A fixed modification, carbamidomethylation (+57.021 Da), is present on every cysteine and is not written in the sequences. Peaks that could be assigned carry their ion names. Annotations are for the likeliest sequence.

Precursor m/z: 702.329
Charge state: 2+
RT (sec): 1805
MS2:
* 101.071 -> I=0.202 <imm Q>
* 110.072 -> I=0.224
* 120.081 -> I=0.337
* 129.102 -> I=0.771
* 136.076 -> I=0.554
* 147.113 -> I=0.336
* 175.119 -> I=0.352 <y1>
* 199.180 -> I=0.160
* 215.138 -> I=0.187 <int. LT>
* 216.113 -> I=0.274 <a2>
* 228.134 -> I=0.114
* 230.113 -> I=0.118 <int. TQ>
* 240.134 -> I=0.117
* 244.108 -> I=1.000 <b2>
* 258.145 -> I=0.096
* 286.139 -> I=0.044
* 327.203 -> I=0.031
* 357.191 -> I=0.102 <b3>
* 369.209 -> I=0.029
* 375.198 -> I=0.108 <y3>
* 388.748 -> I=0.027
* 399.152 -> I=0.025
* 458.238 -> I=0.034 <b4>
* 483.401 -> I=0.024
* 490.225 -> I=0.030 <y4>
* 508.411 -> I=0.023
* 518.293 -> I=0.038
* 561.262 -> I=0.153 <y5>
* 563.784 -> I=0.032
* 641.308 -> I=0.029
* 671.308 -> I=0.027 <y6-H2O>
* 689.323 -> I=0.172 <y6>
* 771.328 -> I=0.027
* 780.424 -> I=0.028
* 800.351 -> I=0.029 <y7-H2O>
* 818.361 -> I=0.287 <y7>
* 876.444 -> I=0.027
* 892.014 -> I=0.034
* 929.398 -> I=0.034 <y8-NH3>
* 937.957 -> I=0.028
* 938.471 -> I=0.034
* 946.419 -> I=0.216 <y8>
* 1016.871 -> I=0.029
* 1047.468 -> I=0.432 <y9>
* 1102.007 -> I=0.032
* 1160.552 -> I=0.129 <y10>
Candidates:
1. GWLTQEQADEAR: 0.99
Cleavages seen: 9 of 11; Residues whose order the peaks leave open: G1-W2, E10-A11

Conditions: enzyme=trypsin. Spectra were acquired on Q Exactive HF.